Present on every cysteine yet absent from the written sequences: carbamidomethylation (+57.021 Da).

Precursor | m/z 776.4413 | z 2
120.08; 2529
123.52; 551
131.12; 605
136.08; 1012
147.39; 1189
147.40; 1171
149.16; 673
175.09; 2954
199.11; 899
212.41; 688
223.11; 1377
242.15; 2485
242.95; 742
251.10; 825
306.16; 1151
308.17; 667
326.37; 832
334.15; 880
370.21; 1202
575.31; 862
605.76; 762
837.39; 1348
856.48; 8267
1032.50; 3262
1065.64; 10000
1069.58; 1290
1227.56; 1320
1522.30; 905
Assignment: IQQINVPALLDEAK
Reliability: strong
Modified residues: none | Theoretical neutral mass: 1550.8668 Da | Error: +0.8 ppm | Backbone bonds with an ion: 5 of 13 | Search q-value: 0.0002 | Species: Trichoplusia ni | Precursor neutral mass: 1550.868 Da | Order taken from the database: I1-Q2, N5-V6, P7-L9, L10-K14
Explained peaks: 242.15 [b2+], 370.21 [b3+], 575.31 [y5+], 856.48 [y8+], 1069.58 [y10+]

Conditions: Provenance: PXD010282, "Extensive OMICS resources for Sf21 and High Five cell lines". The study covers Spodoptera frugiperda and Trichoplusia ni. Recorded for this sample: strain: High Five; material: cells; extract: tryptic peptides, high pH reversed-phase prefractionated; method: MaxQuant Andromeda peak list, HCD FTMS. Protease for the digest: trypsin. Charge deconvolution was applied to those fragments whose charge was readable.